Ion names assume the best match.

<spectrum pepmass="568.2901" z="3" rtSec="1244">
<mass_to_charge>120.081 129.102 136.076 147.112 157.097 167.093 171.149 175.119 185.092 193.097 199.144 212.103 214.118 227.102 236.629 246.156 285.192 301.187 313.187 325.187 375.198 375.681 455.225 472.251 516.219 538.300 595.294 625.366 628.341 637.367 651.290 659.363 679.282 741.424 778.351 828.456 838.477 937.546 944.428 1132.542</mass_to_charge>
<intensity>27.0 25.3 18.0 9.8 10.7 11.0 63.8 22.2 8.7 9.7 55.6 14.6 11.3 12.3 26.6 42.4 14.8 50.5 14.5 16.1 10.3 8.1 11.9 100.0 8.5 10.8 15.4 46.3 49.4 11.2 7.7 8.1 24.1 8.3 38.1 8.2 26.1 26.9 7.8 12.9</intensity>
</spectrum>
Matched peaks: y1 +R 175.119; y2 +A 246.156; y3 +E 375.198; y4 +P 472.251; y4^2+ 236.629; y6 +GV 628.341; y7 +L 741.424; y8 +S 828.456; b4 516.219; b5 +Y 679.282; b6 +V 778.351; b10 1132.542; y4-NH3 455.225; b8-H2O 944.428; a2 193.097; a5 651.290; internal-GV-CO 129.102; internal-GV 157.097; internal-PS 185.092; internal-PE 227.102; immonium Y 136.076
Possible identities:
1. GYTH(+57.02)YVPSLGVPEAR (confidence 70%)
Observed mass: 1701.848 Da

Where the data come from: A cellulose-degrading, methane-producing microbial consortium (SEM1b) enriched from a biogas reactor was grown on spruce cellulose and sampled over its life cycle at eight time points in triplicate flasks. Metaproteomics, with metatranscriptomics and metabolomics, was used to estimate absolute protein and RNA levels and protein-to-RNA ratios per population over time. Sample conditions: organism: SEM1b microbial consortium (Ruminiclostridium thermocellum, Coprothermobacter proteolyticus, Methanothermobacter thermautotrophicus and others); material: cells from culture; medium: spruce cellulose medium; time: 13 h. Protein digestion was performed with trypsin. Fragmentation by HCD; spectra measured on Q Exactive.